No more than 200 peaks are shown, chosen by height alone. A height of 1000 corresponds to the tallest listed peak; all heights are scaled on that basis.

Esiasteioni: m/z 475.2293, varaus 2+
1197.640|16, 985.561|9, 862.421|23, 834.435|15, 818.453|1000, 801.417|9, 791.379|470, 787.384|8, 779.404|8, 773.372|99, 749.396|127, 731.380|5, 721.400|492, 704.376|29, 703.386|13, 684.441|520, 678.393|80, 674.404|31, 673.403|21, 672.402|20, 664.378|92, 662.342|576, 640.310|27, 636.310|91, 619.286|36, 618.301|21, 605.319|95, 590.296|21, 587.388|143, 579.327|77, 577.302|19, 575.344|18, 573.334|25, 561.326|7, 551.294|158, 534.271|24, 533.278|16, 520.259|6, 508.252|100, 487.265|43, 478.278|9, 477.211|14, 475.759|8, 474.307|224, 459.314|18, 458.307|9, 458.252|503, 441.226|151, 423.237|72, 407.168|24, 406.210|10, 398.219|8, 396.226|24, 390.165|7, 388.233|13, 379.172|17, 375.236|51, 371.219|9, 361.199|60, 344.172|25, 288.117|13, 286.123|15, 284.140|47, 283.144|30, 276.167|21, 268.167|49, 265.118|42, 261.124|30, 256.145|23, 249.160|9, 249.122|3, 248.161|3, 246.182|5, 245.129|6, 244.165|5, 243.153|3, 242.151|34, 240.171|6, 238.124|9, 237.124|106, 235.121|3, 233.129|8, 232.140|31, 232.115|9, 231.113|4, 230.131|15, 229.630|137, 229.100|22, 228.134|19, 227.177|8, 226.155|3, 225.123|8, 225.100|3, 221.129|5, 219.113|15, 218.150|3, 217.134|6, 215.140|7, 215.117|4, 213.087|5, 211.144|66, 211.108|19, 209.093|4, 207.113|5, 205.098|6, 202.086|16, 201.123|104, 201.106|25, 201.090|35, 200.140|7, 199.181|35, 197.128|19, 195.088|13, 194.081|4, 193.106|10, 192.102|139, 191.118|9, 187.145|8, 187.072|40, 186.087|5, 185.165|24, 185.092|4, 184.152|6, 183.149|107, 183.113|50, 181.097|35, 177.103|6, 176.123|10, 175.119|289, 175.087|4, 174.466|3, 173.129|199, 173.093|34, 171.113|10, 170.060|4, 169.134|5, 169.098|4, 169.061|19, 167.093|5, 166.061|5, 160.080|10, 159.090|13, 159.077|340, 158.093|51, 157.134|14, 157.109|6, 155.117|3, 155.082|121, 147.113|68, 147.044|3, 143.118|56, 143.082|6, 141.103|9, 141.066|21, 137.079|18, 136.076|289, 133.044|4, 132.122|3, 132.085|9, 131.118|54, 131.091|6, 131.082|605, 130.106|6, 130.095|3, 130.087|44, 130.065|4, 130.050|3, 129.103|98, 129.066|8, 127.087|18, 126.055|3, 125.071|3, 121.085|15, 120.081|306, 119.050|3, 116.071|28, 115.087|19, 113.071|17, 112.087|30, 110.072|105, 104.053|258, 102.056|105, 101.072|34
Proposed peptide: SAEGFPWR [secure]
Elemental formula: C44H60N12O12; Bonds covered: 7 of 7; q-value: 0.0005; Protein: Tryparedoxin, putative (Tb03.48K5.910, Q582M8); Protein's organism: Trypanosoma brucei
Matched peaks: {"102.06": "immonium E", "112.09": "immonium R-NH3", "120.08": "immonium F", "121.09": "immonium F isotope", "131.08": "a(2)", "132.09": "a(2) isotope", "141.07": "b(2)-H2O", "157.11": "y(1)-H2O", "158.09": "y(1)-NH3", "159.08": "b(2)", "159.09": "immonium W", "160.08": "b(2) isotope", "175.12": "y(1)", "176.12": "y(1) isotope", "288.12": "b(3)", "344.17": "y(2)-NH3", "361.20": "y(2)", "441.23": "y(3)-NH3", "458.25": "y(3)", "605.32": "y(4)", "662.34": "y(5)", "773.37": "y(6)-H2O", "791.38": "y(6)", "862.42": "y(7)"}

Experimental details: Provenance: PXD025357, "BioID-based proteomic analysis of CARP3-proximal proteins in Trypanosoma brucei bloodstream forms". This one is from Trypanosoma brucei. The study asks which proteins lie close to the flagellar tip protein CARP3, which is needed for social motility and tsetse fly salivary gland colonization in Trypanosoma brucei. Sample conditions: material: cells; time: bloodstream form. Proteolysis: trypsin. Source instrument: Q Exactive. Charge deconvolution was applied to those fragments whose charge was readable.